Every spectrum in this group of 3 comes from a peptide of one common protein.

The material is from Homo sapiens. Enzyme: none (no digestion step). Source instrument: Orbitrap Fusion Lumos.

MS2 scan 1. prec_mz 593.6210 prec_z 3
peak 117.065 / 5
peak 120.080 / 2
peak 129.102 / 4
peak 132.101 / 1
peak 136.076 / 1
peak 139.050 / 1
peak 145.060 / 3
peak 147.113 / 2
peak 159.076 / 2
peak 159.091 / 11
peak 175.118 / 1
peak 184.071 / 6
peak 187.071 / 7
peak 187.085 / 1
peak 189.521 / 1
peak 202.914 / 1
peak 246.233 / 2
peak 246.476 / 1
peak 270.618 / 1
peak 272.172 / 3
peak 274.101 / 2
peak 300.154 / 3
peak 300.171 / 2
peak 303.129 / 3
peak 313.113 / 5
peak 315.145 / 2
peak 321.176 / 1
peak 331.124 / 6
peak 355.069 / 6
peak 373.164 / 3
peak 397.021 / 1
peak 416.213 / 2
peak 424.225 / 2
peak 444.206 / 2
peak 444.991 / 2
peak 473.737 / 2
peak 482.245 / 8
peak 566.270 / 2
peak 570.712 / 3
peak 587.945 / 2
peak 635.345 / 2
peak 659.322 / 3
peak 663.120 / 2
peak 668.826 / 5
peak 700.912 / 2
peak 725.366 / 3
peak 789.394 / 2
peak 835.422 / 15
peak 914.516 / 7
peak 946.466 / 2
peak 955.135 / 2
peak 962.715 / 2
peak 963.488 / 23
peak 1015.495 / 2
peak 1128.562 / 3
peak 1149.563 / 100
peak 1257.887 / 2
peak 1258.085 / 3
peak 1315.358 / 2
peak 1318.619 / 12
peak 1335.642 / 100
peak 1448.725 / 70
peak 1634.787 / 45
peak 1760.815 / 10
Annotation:
- a2+, 117.065
- y1-H2O+, 129.102
- b2+, 145.060
- y1+, 147.113
- int AS, 159.076
- immonium W, 159.091
- b3-H2O+, 184.071
- int GE, 187.071
- int LW-CO, 272.172
- int SGE, 274.101
- int GEL, 300.154
- int LW, 300.171
- a4+, 303.129
- b4-H2O+, 313.113
- int WQ, 315.145
- y3+, 321.176
- b4+, 331.124
- int WW, 373.164
- a5+, 416.213
- b5+, 444.206
- y9-NH3++, 473.737
- y9++, 482.245
- precursor-NH3+++, 587.945
- y6+, 635.345
- y11-H2O++, 659.322
- y13++, 789.394
- y8+, 835.422
- y9+, 963.488
- y10+, 1149.563
- y11-NH3+, 1318.619
- y11+, 1335.642
- y12+, 1448.725
- y14+, 1634.787
Match: GSGELWWQAERASSSK (prob. 99%)

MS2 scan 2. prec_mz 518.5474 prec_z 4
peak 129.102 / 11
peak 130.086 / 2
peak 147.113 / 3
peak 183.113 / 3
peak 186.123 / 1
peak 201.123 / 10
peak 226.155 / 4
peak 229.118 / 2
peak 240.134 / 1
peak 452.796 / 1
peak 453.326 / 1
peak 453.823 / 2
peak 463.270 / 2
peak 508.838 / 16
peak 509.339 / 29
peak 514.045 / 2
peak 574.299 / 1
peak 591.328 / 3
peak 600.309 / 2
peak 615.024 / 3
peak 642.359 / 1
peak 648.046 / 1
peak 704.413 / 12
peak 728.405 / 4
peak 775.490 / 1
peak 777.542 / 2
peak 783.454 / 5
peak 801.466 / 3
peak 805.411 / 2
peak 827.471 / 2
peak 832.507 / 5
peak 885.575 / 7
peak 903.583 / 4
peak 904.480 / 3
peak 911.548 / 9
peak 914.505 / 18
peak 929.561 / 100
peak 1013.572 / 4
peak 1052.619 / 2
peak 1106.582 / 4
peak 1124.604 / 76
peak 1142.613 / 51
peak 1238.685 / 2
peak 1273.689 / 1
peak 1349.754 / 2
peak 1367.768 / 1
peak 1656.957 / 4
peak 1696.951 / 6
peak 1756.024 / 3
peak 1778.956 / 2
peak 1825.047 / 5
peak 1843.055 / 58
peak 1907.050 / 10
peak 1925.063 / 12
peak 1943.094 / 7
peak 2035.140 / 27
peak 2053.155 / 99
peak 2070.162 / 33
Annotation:
- y1-H2O+, 129.102
- y1-NH3+, 130.086
- y1+, 147.113
- int GK, 186.123
- a2+, 201.123
- int PK, 226.155
- b2+, 229.118
- y4+, 463.270
- precursor-H2O++++, 514.045
- y5-NH3+, 574.299
- y5+, 591.328
- y16+++, 615.024
- b17+++, 642.359
- y17+++, 648.046
- y6+, 704.413
- y7+, 832.507
- y8+, 929.561
- b10-H2O+, 1124.604
- b10+, 1142.613
- y11+, 1273.689
- b12-H2O+, 1349.754
- b12+, 1367.768
- y14+, 1656.957
- y15+, 1756.024
- b16-H2O+, 1778.956
- y16-H2O+, 1825.047
- y16+, 1843.055
- b17-H2O+, 1907.050
- b17+, 1925.063
Match: EVSVKRVTQDPKLQMGKK (prob. 99%)

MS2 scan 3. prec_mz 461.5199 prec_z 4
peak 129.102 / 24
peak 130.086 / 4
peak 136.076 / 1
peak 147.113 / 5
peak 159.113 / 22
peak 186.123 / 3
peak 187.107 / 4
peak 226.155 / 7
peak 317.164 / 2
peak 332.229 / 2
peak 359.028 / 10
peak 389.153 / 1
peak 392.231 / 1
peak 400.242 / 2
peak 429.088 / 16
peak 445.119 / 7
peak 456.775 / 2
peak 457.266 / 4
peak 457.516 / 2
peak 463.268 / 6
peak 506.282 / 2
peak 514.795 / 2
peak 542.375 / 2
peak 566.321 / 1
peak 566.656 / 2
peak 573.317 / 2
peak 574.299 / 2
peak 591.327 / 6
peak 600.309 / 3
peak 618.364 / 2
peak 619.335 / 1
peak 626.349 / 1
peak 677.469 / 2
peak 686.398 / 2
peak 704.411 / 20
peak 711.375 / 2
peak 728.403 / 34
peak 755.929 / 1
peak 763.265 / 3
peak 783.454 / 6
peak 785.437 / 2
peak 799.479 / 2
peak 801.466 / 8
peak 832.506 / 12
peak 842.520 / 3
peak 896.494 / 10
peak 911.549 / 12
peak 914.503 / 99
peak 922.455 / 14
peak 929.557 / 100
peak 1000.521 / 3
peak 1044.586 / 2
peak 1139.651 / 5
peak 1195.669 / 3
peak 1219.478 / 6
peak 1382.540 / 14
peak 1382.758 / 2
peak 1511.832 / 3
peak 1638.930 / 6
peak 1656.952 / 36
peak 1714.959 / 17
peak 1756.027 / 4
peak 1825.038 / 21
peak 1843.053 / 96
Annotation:
- y1-H2O+, 129.102
- y1-NH3+, 130.086
- y1+, 147.113
- a2+, 159.113
- int GK, 186.123
- b2+, 187.107
- int PK, 226.155
- int MGK, 317.164
- y3+, 332.229
- b7++, 400.242
- precursor-NH3++++, 457.266
- precursor-NH3++++ M+1, 457.516
- y4+, 463.268
- b9++, 506.282
- b15+++, 566.321
- b15+++ M+1, 566.656
- y5-NH3+, 574.299
- y5+, 591.327
- y6+, 704.411
- y13-H2O++, 755.929
- b7+, 799.479
- y7+, 832.506
- b8-H2O+, 896.494
- b8+, 914.503
- y8+, 929.557
- y9+, 1044.586
- b10+, 1139.651
- b13+, 1511.832
- y14-H2O+, 1638.930
- y14+, 1656.952
- y15+, 1756.027
- precursor+, 1843.053
Match: SVKRVTQDPKLQMGKK (prob. 99%)

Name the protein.
T-cell surface glycoprotein CD4 (CD4, P01730).

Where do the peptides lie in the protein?
GSGELWWQAERASSSK (234-249), EVSVKRVTQDPKLQMGKK (260-277), SVKRVTQDPKLQMGKK (262-277).

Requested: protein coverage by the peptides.
Residue count: 34 covered of 458 total (7%).